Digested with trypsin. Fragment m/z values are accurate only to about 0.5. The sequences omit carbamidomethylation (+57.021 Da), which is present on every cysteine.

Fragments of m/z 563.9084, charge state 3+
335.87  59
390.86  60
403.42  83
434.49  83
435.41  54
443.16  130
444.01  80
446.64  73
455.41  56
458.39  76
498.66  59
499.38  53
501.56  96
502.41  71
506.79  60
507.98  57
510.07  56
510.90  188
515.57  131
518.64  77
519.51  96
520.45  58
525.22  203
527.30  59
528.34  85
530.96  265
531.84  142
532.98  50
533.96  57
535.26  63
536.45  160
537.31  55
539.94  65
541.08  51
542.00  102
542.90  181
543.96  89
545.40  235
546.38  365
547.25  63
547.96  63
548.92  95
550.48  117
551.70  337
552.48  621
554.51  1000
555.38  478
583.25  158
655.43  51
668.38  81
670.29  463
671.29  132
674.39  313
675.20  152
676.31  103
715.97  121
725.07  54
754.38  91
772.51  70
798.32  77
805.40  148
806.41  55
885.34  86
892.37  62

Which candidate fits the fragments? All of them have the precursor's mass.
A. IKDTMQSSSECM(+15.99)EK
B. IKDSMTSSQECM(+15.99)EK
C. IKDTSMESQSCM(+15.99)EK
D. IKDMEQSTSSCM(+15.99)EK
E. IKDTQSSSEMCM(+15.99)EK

Answer: C

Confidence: 0.99
Matched peaks:
- b7^2+, 403.42
- y7^2+, 443.16
- b4, 458.39
- b9^2+, 510.90
- b5-H2O, 527.30
- b5 or b10-H2O^2+, 545.40
- b10^2+, 554.51
- y4, 583.25
- y5, 670.29
- y5 13C, 671.29
- y12-H2O^2+, 715.97
- b13^2+, 772.51
- y6, 798.32
- b7, 805.40
- b7 13C, 806.41
- y7, 885.34
- b8, 892.37